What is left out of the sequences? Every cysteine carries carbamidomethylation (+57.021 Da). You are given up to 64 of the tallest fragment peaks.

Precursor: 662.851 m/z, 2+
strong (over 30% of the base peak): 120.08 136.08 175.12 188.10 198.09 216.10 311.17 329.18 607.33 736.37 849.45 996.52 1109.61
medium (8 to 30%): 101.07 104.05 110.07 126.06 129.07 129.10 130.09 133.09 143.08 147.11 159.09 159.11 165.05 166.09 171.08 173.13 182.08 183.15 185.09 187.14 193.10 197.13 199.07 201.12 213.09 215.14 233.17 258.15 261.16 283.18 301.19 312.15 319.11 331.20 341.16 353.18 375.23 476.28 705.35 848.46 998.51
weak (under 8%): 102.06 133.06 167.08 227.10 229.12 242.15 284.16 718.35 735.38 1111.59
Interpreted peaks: 175.12 y1 +R, 375.23 y3 +SL, 476.28 y4 +T, 607.33 y5 +M, 736.37 y6 +Q[Deamidated], 849.45 y7 +L, 996.52 y8 +F, 1109.61 y9 +L, 216.10 b2 +NT, 329.18 b3 +L, 718.35 y6-18, 198.09 b2-18, 199.07 b2-17, 311.17 b3-18, 312.15 b3-17, 188.10 a2, 301.19 a3, 173.13 int. SL-28, 187.14 int. TL-28, 197.13 int. TL-18, 201.12 int. SL, 215.14 int. TL, 233.17 int. LF-28, 261.16 int. LF, 104.05 imm M, 120.08 imm F
Best match: NTLFLQ[Deamidated]MTSLR - secure
PTMs: deamidation on Q6 | Formula: C58H97N15O18S | Monoisotopic mass: 1323.6857 Da | Explained intensity: 61% | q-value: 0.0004 | Observed mass: 1323.687 Da | Stretches of unproven order: N1-T2, S9-L10

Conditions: The proteins underwent trypsin digestion. The mass spectrometer used was Q Exactive HF, with HCD as the fragmentation method.